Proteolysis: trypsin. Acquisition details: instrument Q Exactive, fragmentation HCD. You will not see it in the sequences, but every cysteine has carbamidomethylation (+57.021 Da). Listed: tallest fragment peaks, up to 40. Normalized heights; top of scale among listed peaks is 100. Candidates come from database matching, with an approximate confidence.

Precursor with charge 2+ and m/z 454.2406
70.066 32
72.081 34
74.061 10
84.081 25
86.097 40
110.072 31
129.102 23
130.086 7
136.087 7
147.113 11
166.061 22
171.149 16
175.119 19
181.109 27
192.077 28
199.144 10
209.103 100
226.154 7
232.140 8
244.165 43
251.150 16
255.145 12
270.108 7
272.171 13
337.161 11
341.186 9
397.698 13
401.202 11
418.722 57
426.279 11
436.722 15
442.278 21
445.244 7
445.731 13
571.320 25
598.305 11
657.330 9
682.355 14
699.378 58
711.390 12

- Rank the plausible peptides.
  AHQEGLPR (confidence 99%)

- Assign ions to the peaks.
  [(70.066, "immonium P"), (86.097, "immonium L/I"), (110.072, "immonium H"), (175.119, "y1"), (181.109, "a2"), (209.103, "b2"), (255.145, "y2-NH3"), (272.171, "y2"), (337.161, "b3"), (341.186, "y6-H2O++"), (418.722, "y7++"), (442.278, "y4"), (445.731, "precursor-NH3++"), (571.320, "y5"), (682.355, "y6-NH3"), (699.378, "y6")]

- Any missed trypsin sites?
  No site was missed.

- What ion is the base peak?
  The ion at m/z 209.103 is b2, corresponding to the first 2 residues (AH), charge 1+.